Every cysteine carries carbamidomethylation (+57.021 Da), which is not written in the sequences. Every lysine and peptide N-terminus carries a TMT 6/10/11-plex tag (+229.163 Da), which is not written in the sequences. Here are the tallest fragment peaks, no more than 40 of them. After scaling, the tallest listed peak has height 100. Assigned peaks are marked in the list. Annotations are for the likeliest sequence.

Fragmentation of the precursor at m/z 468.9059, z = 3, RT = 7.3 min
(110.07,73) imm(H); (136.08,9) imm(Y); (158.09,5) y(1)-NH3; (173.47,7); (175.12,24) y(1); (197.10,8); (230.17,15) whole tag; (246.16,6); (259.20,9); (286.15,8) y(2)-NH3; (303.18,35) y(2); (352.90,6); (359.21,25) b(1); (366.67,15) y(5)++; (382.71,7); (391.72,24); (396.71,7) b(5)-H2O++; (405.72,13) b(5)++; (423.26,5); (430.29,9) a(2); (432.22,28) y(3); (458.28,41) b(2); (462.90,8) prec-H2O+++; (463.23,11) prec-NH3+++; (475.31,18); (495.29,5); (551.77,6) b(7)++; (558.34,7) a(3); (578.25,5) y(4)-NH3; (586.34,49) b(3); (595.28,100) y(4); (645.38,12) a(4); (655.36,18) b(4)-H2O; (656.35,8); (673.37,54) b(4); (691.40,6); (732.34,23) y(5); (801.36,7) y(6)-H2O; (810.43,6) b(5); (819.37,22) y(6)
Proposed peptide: EVQSHYEQR (high)
Chemical formula: C57[13C]4H94N17[15N]O20 | Monoisotopic mass: 1403.6996 Da | Error: -2.7 ppm | Explained intensity: 85% | Backbone bonds with an ion: 8 of 8 | Measured neutral mass: 1403.696 Da | Order taken from the database: none

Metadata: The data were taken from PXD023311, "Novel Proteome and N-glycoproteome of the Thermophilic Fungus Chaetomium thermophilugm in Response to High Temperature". Sampled organism(s): Thermochaetoides thermophila. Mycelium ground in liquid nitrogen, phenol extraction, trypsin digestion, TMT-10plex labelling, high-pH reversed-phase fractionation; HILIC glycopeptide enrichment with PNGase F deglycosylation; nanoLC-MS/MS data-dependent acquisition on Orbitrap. Conditions of this sample: strain: CGMCC 3.17990; material: mycelium; medium: CCM medium; time: 3 days growth; temperature: 30, 50 and 55 °C mixed in one TMT set; fraction: 3. Enzyme: trypsin. Fragmentation by HCD; spectra measured on Q Exactive Plus.